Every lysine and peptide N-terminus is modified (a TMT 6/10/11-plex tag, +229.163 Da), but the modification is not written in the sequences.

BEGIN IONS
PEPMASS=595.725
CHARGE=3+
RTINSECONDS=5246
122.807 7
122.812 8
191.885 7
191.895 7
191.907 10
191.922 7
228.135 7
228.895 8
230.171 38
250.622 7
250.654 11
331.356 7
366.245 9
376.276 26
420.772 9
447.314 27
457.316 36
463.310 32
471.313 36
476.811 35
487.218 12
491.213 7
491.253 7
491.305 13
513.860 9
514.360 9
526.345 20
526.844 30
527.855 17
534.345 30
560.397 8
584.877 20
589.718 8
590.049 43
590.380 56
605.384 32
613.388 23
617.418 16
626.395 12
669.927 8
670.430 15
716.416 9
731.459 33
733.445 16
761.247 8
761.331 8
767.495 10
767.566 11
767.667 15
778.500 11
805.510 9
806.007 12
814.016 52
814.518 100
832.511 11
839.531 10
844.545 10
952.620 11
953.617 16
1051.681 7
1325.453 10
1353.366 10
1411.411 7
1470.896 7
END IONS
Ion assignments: 230.17 -> tag ion | 366.25 -> b3^2 | 376.28 -> y1 | 447.31 -> y2 | 471.31 -> b5^2 | 527.86 -> b6^2 | 560.40 -> y3 | 584.88 -> b7^2 | 589.72 -> parent-H2O^3 | 590.05 -> parent-NH3^3 | 590.38 -> parent-NH3^3 13C | 613.39 -> b8^2 | 617.42 -> y4 | 669.93 -> b9^2 | 731.46 -> y5 | 844.55 -> y6
Candidate sequences:
  SKGPIINGLAK (near certain)
Modified residues: only the fixed ones
Molecular formula: C73[13C]12H148N17[15N]3O20
Backbone bonds with an ion: 7 of 10
Observed mass: 1784.153 Da
Order not fixed by the main ion series: S1-G3, P4-I5

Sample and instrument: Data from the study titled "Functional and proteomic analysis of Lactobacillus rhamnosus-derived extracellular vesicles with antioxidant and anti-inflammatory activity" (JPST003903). Source species: Lacticaseibacillus rhamnosus. The sample: strain: BS-Pro-8 (KCTC 15876BP); material: bacterial vesicles (extracellular vesicles and cell-derived vesicles, pooled); method: TMT 6-plex, nano-LC C18, Orbitrap Exploris 480; tmt channels: extracellular vesicles and cell-derived vesicles. The proteins had been digested by trypsin. The fragments were produced by HCD.